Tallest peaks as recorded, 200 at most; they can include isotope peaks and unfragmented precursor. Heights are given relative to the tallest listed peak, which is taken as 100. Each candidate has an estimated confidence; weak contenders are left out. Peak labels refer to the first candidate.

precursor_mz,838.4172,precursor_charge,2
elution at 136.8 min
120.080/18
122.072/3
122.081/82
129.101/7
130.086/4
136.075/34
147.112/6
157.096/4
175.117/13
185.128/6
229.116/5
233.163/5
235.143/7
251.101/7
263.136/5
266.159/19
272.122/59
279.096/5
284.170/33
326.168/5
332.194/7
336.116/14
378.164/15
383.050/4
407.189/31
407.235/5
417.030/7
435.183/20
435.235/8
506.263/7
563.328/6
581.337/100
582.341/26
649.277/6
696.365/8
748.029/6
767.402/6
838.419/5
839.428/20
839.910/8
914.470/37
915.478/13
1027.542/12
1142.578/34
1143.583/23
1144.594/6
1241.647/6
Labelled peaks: y1 +K at 147.11; y2 +H at 284.17; y5 +PSI at 581.34; y6 +N(+0.98) at 696.37; y7 +A at 767.40; y8 +F at 914.47; y9 +I at 1027.54; y10 +D at 1142.58; y11 +V at 1241.65; b2 +VG at 157.10; b3 +D at 272.12; b4 +Y at 435.18; b6 +VD at 649.28; y1-NH3 at 130.09; y2-H2O at 266.16; y5-H2O at 563.33; a2 at 129.10; a4 at 407.19; precursor²⁺ at 838.42; int(DI) at 229.12; int(YV-CO) at 235.14; int(DY-CO) at 251.10; int(YV) at 263.14; int(DY) at 279.10; int(IFA) at 332.19; int(GDY) at 336.12; int(DYV) at 378.16; int(PSIH) at 435.24; imm(F) at 120.08; imm(Y) at 136.08; y5 M+1 at 582.34; y8 M+1 at 915.48; y10 M+1 at 1143.58; y10 M+2 at 1144.59
ID: VGDYVDIFAN(+0.98)PSIHK [0.99]
Theoretical neutral mass: 1674.8253 Da
Matched intensity: 78%
Backbone bonds with an ion: 11 of 14
Measured neutral mass: 1674.820 Da
Residues the ladder does not order: V1-G2, P11-I13

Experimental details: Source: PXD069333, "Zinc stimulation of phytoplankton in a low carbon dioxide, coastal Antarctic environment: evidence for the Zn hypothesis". Conditions of this sample: organism: marine phytoplankton community (marine metagenome); material: seawater particulate biomass on GFF filter; setting: coastal Antarctic surface ocean, shipboard incubation; treatment: iron + zinc. The proteins were cleaved with trypsin. Measured on Orbitrap Fusion.